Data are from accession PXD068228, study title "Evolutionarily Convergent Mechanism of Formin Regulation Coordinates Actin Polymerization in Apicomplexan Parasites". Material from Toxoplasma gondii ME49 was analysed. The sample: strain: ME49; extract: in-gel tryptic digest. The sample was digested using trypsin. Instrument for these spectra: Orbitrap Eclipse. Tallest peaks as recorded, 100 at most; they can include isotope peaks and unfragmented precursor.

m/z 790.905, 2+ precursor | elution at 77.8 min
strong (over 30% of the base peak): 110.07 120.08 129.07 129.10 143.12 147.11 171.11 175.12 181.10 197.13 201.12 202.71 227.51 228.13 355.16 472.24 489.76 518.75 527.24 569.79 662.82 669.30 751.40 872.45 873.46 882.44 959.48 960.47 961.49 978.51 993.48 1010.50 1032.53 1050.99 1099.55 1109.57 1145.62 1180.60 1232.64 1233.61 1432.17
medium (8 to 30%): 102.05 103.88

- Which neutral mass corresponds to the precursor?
  First m/z − 1.00728, then × 2: 1579.795 Da.

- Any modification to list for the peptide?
  Nope.

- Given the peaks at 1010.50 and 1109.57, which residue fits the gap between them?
  Taking the difference yields 99.07, in agreement with valine (V), residue mass 99.07.

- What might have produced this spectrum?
  1. VAETAVQMFITQDK (99%)

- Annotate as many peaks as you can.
  102.05 (Imm-E) | 120.08 (Imm-F) | 129.10 (y1-H2O) | 143.12 (a2) | 147.11 (y1) | 171.11 (b2) | 472.24 (b5) | 751.40 (y6) | 882.44 (y7) | 959.48 (b9-H2O) | 960.47 (b9-NH3) | 993.48 (y8-NH3) | 1010.50 (y8) | 1109.57 (y9) | 1180.60 (y10)

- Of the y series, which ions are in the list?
  y1, y6, y7, y8, y9 and y10.

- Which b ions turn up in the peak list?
  b2 and b5.